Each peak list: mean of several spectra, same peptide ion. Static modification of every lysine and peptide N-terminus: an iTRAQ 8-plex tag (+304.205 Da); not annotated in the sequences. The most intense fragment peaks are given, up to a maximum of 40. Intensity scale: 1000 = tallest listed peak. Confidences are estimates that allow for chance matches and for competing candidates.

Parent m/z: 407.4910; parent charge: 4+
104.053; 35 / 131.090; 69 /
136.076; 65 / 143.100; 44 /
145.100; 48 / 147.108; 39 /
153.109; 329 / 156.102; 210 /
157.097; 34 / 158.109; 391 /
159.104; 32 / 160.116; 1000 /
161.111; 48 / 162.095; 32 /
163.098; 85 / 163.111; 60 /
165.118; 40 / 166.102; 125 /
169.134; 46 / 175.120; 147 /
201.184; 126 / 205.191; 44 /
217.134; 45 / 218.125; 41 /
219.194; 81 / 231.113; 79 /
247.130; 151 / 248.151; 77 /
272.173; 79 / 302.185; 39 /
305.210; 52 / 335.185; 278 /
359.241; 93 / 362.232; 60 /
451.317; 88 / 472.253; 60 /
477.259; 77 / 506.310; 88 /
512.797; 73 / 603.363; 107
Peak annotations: 175.120 -> y(1)+, 603.363 -> y(5)+, 359.241 -> y(3)+, 506.310 -> y(4)+, 477.259 -> b(2)+, 512.797 -> b(4)++, 362.232 -> b(1)+, 305.210 -> whole tag, 302.185 -> y(5)++
Candidates:
* GDKDPFALR - 0.90
PTMs: only the fixed ones
Molecular formula: C59[13C]14H119N19[15N]2O20
Cleavages seen: 6 of 8
Organism: Escherichia coli

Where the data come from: Sample source (organism): Escherichia coli. Method used for fragmentation: HCD.